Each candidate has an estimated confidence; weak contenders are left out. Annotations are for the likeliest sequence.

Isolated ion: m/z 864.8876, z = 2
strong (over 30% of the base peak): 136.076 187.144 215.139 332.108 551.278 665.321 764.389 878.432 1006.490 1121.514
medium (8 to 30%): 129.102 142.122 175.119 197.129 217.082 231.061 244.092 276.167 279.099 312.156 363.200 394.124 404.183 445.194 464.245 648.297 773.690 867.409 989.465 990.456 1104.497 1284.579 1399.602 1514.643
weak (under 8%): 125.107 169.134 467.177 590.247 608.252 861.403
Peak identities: 136.076 -> Y immonium, 175.119 -> y1, 187.144 -> a2, 197.129 -> b2-18, 215.139 -> b2, 217.082 -> int TN[Deamidated], 231.061 -> int N[Deamidated]D, 244.092 -> int DQ, 276.167 -> y2, 279.099 -> int DY, 312.156 -> b3-18, 332.108 -> int TN[Deamidated]D, 363.200 -> y3, 394.124 -> int N[Deamidated]DY, 445.194 -> b4, 464.245 -> y4, 551.278 -> y5, 590.247 -> b5-18, 608.252 -> b5, 648.297 -> y6-17, 665.321 -> y6, 764.389 -> y7, 861.403 -> y8-17, 878.432 -> y8, 989.465 -> y9-17, 1006.490 -> y9, 1104.497 -> y10-17, 1121.514 -> y10, 1284.579 -> y11, 1399.602 -> y12, 1514.643 -> y13
Interpretation: LTN[Deamidated]DYDQNVNSTSTR
Assignment confidence: near certain, 99%
PTMs: deamidation on N3
Elemental formula: C69H109N21O31
Precursor error: +0.5 ppm
Explained intensity: 91%
Cleavages seen: 13 of 14
From protein: SusC/RagA family TonB-linked outer membrane protein (GCM10007049_36030, A0A918QAR9)
Residues: 972-986
Observed mass: 1727.761 Da
Order taken from the database: L1-T2

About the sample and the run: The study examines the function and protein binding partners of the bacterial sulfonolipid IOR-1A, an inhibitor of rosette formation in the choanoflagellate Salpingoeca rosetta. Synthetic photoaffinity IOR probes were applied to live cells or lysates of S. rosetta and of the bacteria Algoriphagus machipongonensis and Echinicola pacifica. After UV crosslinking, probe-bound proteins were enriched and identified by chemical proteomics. The peptides come from proteins digested with trypsin.